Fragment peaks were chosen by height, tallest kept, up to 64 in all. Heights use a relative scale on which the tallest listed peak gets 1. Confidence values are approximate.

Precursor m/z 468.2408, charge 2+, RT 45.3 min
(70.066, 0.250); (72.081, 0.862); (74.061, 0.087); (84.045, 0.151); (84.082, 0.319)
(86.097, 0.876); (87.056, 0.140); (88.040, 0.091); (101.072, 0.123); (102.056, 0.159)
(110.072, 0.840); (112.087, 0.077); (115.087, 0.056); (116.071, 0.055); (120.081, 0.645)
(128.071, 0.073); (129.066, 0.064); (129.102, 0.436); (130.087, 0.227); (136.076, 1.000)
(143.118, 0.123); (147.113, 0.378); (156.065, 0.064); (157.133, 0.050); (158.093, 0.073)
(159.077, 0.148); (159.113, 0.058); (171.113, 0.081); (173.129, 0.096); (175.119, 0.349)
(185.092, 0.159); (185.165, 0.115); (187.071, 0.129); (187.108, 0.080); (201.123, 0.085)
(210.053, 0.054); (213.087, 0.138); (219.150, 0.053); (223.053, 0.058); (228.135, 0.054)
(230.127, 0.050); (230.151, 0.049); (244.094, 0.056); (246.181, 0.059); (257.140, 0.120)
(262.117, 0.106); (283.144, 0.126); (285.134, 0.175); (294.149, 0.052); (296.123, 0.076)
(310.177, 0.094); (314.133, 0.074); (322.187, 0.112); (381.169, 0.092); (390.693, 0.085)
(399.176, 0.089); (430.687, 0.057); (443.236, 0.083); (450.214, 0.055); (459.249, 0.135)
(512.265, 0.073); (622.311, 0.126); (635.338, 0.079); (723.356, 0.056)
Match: HFNINYK (70%)
Observed mass: 934.467 Da
Fragment assignments: imm(K-NH3) 84.082 | imm(L/I) 86.097 | imm(N) 87.056 | imm(H) 110.072 | imm(F) 120.081 | y1-H2O+ 129.102 | y1-NH3+ 130.087 | imm(Y) 136.076 | y1+ 147.113 | int(NI) 228.135 | a2+ 257.140 | int(FN) 262.117 | b2+ 285.134 | y2+ 310.177 | b3-H2O+ 381.169 | b3+ 399.176 | b4+ 512.265

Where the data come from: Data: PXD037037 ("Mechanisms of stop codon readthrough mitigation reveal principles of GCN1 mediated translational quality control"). Species listed for the study: Caenorhabditis elegans and Homo sapiens. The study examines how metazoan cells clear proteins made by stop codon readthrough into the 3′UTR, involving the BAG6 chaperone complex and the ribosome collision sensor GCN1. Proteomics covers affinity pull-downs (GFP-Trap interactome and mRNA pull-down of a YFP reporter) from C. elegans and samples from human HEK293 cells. Protease: trypsin. Data were collected with HCD fragmentation on Q Exactive HF.